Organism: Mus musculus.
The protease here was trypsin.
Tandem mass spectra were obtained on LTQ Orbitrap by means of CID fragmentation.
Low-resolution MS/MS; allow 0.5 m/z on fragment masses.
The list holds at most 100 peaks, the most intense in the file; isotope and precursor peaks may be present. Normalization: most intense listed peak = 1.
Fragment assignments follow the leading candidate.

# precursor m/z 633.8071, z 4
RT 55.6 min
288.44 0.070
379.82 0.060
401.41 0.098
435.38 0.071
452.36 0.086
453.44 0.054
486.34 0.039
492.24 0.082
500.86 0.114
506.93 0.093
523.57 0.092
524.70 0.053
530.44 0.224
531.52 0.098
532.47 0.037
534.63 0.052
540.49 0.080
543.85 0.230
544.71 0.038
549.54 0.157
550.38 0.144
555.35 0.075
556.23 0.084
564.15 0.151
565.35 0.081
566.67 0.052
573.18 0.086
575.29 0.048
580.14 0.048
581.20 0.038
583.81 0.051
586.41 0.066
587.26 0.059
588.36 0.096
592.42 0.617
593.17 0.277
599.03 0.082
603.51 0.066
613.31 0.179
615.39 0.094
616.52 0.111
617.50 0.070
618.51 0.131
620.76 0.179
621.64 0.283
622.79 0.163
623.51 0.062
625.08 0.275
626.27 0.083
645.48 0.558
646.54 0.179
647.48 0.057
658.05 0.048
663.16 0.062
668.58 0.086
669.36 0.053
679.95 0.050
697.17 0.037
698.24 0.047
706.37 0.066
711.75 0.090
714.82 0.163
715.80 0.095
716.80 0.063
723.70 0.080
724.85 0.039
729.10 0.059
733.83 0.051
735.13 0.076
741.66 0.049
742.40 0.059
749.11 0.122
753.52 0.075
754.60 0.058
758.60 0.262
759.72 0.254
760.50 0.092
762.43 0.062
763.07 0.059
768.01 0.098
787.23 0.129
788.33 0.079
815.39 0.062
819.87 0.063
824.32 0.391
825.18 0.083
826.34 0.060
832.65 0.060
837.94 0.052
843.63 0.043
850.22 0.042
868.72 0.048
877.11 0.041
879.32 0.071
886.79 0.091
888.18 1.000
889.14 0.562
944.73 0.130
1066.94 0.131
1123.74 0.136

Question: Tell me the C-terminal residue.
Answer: Arginine, i.e. R.

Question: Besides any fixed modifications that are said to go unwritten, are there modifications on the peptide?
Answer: Yes, the peptide bears carbamidomethylation on C2 and oxidation on M12.

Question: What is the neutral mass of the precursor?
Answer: 2531.199 Da; that is (m/z − 1.00728) times 4.

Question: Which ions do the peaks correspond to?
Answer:
288.44 → y2+ +LR
401.41 → y3+ +I
530.44 → y4+ +E
645.48 → y5+ +D
758.60 → y6+ +L
886.79 → y7+ +Q
768.01 → y20+++
506.93 → b14+++
824.32 → b15++ +E
888.18 → b16++ +Q
944.73 → b17++ +L
1066.94 → b19++ +DE
531.52 → y4+ 13C
646.54 → y5+ 13C

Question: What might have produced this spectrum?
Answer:
  AC[Carbamidomethyl]VVHGSDLKDM[Oxidation]TSEQLDEILR: confident

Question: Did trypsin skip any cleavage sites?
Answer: Number missed: 1, directly after K10.

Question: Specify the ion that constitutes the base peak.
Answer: The peak at m/z 888.18 comes from b16++, that is, the first 16 residues (ACVVHGSDLKDMTSEQ), charge 2+.

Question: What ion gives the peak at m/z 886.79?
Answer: The ion observed at m/z 886.79 is y7+. It represents the last 7 residues (QLDEILR), charge 1+.